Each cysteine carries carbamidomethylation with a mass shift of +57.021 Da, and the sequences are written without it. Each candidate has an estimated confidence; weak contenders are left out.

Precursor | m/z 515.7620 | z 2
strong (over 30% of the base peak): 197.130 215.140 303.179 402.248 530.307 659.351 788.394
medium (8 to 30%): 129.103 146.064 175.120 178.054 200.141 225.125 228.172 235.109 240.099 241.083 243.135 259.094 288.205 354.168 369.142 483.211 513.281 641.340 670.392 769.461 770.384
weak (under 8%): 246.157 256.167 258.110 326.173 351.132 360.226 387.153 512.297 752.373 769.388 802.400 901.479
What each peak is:
788.394	y7
303.179	y3
659.351	y6
215.140	a2
402.248	y4
530.307	y5
225.125	b2-H2O
241.083	int. EE-H2O
175.120	y1
259.094	int. EE
369.142	int. EEQ-H2O
354.168	b3-H2O
770.384	y7-H2O
243.135	b2
513.281	y5-NH3
641.340	y6-H2O
240.099	int. EQ-H2O
483.211	b4-H2O
258.110	int. EQ
246.157	y2
387.153	int. EEQ
901.479	y8
Candidates, best first: {"ELEEQVGAR": "confident"}
Formula: C42H71N13O17
Monoisotopic mass: 1029.5091 Da
Mass error: +0.3 ppm
Intensity explained: 74%
Protein: Carbon monoxide dehydrogenase (acsA, Q1PYY8)
Position in protein: 591-599
Species: Kuenenia stuttgartiensis
Measured neutral mass: 1029.509 Da

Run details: Source organism: Candidatus Kuenenia stuttgartensis. Sample conditions: run type: fraction series; strain: CSTR1; material: cell extract; extract: size exclusion fraction F4 (0.5 mL); fraction: F4. Peptides were produced with trypsin as the protease. Setup: Orbitrap Fusion, HCD.